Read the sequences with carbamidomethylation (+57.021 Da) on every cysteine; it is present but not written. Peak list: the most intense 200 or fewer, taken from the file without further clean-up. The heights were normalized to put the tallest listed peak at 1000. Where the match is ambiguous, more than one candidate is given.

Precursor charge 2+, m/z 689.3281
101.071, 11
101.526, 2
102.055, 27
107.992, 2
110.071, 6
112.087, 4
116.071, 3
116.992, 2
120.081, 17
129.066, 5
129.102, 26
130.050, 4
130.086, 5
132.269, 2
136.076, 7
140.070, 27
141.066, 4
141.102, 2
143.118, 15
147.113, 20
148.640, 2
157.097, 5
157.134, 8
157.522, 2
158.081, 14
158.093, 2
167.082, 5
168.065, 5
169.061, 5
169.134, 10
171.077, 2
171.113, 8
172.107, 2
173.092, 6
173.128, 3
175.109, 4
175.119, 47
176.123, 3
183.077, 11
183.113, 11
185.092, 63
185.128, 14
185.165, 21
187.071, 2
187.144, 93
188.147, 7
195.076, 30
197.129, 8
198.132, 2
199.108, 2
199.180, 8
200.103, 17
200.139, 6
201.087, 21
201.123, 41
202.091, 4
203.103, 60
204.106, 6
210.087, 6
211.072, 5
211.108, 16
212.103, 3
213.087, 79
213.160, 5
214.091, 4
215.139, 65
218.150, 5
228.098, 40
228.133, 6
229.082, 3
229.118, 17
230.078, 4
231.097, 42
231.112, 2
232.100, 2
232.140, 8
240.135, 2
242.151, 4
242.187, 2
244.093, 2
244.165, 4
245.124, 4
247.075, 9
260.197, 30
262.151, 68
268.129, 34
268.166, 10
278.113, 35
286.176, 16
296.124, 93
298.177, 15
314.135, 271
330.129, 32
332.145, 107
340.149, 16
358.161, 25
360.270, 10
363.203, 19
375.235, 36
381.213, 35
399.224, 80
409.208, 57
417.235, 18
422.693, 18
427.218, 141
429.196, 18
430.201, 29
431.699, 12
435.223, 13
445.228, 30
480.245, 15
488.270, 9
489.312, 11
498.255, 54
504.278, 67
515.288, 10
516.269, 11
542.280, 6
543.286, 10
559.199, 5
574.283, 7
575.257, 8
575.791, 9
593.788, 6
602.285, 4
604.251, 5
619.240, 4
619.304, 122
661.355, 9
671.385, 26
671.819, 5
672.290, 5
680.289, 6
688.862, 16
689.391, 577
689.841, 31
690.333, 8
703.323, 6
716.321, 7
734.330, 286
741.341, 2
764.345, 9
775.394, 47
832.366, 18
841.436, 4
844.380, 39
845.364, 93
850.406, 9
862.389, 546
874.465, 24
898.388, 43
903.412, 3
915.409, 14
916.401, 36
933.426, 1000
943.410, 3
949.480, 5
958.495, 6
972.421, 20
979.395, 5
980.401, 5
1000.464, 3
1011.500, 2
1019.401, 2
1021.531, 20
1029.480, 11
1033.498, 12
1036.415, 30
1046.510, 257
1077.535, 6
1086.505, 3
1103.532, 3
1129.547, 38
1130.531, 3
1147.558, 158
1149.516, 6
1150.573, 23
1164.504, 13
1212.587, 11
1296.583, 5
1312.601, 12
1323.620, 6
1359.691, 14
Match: ETTLAQDDEISR
ID confidence: 0.99
Competing matches: none found
Chemical formula: C55H92N16O25
Precursor mass error: -0.2 ppm
Backbone bonds with an ion: 10 of 11
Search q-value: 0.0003
Neutral mass: 1376.642 Da
Labelled peaks:
m/z 175.119: y1
m/z 262.151: y2
m/z 375.235: y3
m/z 504.278: y4
m/z 619.304: y5
m/z 734.330: y6
m/z 862.389: y7
m/z 431.699: y7++
m/z 933.426: y8
m/z 1046.510: y9
m/z 1147.558: y10
m/z 574.283: y10++
m/z 231.097: b2
m/z 332.145: b3
m/z 445.228: b4
m/z 516.269: b5
m/z 158.093: y1-NH3
m/z 245.124: y2-NH3
m/z 716.321: y6-H2O
m/z 844.380: y7-H2O
m/z 845.364: y7-NH3
m/z 422.693: y7-H2O++
m/z 915.409: y8-H2O
m/z 916.401: y8-NH3
m/z 1029.480: y9-NH3
m/z 1129.547: y10-H2O
m/z 1130.531: y10-NH3
m/z 213.087: b2-H2O
m/z 314.135: b3-H2O
m/z 427.218: b4-H2O
m/z 498.255: b5-H2O
m/z 741.341: b7-H2O
m/z 102.055: a1
m/z 203.103: a2
m/z 417.235: a4
m/z 488.270: a5
m/z 157.134: LA-CO internal
m/z 172.107: AQ-CO internal
m/z 173.128: IS-CO internal
m/z 183.113: IS-H2O internal
m/z 185.128: LA internal
m/z 187.144: TL-CO internal
m/z 197.129: TL-H2O internal
m/z 200.103: AQ internal
m/z 201.123: IS internal
m/z 215.139: TL internal
m/z 244.093: QD internal
m/z 268.166: TLA-H2O internal
m/z 286.176: TLA internal
m/z 340.149: DEI-H2O internal
m/z 358.161: DEI internal
m/z 101.071: immonium Q
m/z 112.087: immonium R-NH3
m/z 176.123: y1 isotope
m/z 188.147: TL-CO internal isotope
m/z 198.132: TL-H2O internal isotope
m/z 204.106: a2 isotope
m/z 214.091: b2-H2O isotope
m/z 232.100: b2 isotope

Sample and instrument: Sample origin: Nicotiana benthamiana. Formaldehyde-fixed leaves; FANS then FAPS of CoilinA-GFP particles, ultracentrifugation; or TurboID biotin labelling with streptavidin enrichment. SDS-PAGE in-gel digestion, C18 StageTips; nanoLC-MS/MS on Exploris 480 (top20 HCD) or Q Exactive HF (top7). Experimental condition: material: leaf nuclear fractions and isolated Cajal bodies; extract: fluorescence-activated sorted nuclei and particles, crosslink reversed; method: label-free, Orbitrap Exploris 480, top20 HCD; pooled peak list. Proteins were cut into peptides with trypsin. Where isotope peaks gave a fragment's charge, it was converted to its singly charged m/z.